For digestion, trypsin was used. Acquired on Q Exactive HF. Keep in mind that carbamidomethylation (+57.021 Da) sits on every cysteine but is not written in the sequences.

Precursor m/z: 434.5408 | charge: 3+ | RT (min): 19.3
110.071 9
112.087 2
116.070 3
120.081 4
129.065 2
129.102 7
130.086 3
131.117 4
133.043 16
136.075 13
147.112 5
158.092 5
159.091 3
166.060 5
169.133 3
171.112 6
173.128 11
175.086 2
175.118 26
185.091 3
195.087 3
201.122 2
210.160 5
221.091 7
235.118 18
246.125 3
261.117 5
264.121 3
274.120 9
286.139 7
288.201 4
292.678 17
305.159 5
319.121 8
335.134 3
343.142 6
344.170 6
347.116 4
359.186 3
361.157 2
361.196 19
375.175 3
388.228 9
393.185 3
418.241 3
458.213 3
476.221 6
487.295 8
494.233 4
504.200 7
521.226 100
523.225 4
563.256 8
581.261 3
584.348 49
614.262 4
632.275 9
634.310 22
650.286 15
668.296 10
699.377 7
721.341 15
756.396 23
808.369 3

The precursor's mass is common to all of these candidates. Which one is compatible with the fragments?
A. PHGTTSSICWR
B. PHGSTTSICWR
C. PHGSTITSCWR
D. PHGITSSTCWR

PHGTTSSICWR, choice A.

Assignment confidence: 0.99
Fragment matches:
mz,ion
110.071,immonium H
112.087,immonium R-17
133.043,immonium C(cam)
158.092,y1-17
159.091,immonium W
173.128,int(SI-28)
175.118,y1
195.087,int(HG)
201.122,int(SI)
235.118,b2
246.125,int(IC-28)
261.117,y3^2
274.120,int(IC)
319.121,int(CW-28)
344.170,y2-17
347.116,int(CW)
361.196,y2
375.175,b4-18
393.185,b4
476.221,b5-18
494.233,b5
504.200,y3-17
521.226,y3
563.256,b6-18
581.261,b6
634.310,y4
650.286,b7-18
668.296,b7
721.341,y5
808.369,y6